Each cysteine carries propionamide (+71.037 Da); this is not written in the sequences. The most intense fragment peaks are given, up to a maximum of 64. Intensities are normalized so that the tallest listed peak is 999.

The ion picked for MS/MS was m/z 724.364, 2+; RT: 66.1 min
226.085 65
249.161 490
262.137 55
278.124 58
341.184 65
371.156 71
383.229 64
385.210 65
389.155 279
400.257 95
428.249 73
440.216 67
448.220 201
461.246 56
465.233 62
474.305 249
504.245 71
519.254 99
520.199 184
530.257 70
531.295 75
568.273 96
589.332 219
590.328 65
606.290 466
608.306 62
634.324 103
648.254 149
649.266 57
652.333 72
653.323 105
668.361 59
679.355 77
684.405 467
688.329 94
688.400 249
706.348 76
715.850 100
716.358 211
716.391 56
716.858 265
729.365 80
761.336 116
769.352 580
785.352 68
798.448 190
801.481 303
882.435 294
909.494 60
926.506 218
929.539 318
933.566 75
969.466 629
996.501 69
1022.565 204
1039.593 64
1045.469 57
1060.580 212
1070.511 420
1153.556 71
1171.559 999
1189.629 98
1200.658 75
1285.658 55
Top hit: YITTSLYSAWDK, probability 0.99
Modifications: none
Elemental formula: C68H98N14O21
Intensity explained: 43%
Bond coverage: 9 of 11
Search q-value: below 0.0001
Observed mass: 1446.713 Da
Cleavage: one end was not made by the enzyme
Order taken from the database: Y1-I2, D11-K12
Matched peaks: 262.137 (y2), 448.220 (y3), 519.254 (y4), 606.290 (y5), 769.352 (y6), 882.435 (y7), 969.466 (y8), 1070.511 (y9), 1171.559 (y10), 679.355 (b6), 1153.556 (y10-18), 634.324 (y11-17^2+), 461.246 (b4-18), 249.161 (a2), 715.850 (parent-17^2+), 465.233 (internal-TSLY)

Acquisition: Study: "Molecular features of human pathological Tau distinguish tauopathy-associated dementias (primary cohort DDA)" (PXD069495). Sampled organism(s): Homo sapiens. Proteins were cut into peptides with trypsin. MS instrument: timsTOF Pro.